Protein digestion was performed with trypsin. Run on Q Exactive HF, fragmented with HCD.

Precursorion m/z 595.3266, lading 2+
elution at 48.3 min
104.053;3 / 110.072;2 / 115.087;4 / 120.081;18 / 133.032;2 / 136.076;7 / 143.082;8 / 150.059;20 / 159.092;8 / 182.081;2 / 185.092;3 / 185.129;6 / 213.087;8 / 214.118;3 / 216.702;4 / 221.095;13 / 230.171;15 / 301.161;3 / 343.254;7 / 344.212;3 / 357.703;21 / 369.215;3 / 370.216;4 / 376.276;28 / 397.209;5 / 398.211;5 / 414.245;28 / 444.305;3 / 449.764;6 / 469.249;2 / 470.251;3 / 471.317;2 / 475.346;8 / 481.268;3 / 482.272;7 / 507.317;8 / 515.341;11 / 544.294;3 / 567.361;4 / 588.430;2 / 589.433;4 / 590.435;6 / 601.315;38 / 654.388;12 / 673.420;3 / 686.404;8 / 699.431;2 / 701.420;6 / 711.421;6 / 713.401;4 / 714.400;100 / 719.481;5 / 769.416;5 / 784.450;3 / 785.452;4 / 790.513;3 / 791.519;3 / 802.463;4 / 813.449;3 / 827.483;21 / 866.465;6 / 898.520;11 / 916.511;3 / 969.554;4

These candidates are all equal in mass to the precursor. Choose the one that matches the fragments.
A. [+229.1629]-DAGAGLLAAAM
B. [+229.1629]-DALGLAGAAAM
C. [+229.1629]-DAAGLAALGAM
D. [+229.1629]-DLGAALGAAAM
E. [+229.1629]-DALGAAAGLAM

The answer is [+229.1629]-DAGAGLLAAAM, option A. Matched ions (b and y): 8 for A, 6 for B, 4 for C, 5 for D and 3 for E.

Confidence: 0.99
Assignments: {"150.059": "y(1)", "221.095": "y(2)", "544.294": "b(4)", "601.315": "b(5)", "714.400": "b(6)", "827.483": "b(7)", "898.520": "b(8)", "969.554": "b(9)", "686.404": "a(6)", "214.118": "int(AAA)", "104.053": "immonium M", "230.171": "whole tag"}